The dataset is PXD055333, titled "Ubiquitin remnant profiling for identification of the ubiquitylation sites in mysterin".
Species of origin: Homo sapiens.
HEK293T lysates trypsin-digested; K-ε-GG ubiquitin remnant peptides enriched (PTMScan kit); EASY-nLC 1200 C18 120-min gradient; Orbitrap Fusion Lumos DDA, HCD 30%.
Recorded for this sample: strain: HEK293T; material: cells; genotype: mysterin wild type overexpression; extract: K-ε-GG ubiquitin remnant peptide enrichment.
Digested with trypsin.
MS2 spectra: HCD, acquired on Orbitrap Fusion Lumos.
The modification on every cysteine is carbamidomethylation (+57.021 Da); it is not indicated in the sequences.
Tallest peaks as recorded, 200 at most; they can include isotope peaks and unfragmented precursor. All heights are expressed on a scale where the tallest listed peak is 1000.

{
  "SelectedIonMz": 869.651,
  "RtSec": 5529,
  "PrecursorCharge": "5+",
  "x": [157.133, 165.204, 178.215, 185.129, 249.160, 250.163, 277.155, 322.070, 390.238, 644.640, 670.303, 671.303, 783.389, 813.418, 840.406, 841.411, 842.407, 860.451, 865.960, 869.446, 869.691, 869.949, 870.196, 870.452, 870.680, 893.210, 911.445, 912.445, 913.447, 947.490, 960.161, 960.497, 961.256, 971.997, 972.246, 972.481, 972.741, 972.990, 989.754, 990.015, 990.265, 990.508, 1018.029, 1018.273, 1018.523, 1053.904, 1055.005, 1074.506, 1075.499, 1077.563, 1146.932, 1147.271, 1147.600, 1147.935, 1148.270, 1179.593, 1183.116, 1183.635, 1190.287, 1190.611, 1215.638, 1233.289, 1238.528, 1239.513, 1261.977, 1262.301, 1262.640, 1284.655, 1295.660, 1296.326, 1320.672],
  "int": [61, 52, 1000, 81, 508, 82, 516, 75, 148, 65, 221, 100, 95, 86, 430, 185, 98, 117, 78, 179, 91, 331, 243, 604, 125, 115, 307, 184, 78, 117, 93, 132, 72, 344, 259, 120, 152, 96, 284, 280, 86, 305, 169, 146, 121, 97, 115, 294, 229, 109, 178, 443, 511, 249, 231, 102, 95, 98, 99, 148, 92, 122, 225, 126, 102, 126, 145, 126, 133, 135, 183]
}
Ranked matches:
#1 YLIATSEQPIAALHRDEWLRPEDLPIK[GG]YAGLSTCFR | 0.90
Molecular formula: C196H303N53O57S
Matched intensity: 35%
Bonds covered: 9 of 35
Protein's organism: Homo sapiens
Observed mass: 4343.219 Da
Order taken from the database: Y1-L2, A4-Q8, P9-E22, D23-K27, S32-R36
Assignments: 249.160 -> a2 | 250.163 -> a2+i | 277.155 -> b2 | 390.238 -> b3 | 670.303 -> y5 | 671.303 -> y5+i | 783.389 -> y6 | 840.406 -> y7 | 841.411 -> y7+i | 842.407 -> y7+2i | 911.445 -> y8 | 912.445 -> y8+i | 913.447 -> y8+2i | 1074.506 -> y9 | 1146.932 -> y28³⁺ | 1147.271 -> y28³⁺+i | 1147.600 -> y28³⁺+2i | 1147.935 -> y28³⁺+3i | 1295.660 -> b22²⁺